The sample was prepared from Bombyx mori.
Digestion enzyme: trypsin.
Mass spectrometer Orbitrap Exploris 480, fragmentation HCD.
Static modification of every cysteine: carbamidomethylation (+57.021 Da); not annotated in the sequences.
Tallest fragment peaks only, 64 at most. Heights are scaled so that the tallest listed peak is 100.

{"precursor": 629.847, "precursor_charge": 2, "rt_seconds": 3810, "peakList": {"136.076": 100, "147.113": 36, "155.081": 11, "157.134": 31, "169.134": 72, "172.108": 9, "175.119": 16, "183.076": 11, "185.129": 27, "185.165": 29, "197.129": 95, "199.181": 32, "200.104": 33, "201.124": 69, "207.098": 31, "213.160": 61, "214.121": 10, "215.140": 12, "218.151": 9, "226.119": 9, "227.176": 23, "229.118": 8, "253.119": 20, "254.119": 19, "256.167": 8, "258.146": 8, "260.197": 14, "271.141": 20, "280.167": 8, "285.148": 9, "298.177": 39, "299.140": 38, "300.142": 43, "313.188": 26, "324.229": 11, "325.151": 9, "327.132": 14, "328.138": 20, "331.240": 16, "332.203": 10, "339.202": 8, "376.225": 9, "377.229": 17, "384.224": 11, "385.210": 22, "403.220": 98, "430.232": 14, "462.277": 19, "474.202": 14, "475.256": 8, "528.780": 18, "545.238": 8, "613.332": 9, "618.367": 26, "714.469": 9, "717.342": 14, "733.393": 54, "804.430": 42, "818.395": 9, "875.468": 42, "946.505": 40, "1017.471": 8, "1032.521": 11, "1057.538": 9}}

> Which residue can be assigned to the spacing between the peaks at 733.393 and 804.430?
The gap amounts to 71.037; the matching residue is alanine (A) at residue mass 71.037.

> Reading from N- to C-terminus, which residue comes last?
Lysine, symbol K.

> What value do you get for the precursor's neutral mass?
1257.679 Da = 2 × (m/z − 1.00728).

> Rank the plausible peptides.
1. LAQAAAN[+0.9840]GVMALK, 99%

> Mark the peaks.
| m/z | ion |
|---|---|
| 733.39 | y7 |
| 804.43 | y8 |
| 875.47 | y9 |
| 946.51 | y10 |
| 147.11 | y1 |
| 157.13 | a2 |
| 185.13 | b2 |
| 618.37 | y6 |
| 313.19 | b3 |
| 271.14 | internal AQA |
| 462.28 | y4 |
| 260.20 | y2 |
| 384.22 | b4 |
| 214.12 | internal AAA |
| 1057.54 | y11-NH3 |

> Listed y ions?
y1, y2, y4, y6, y7, y8, y9 and y10.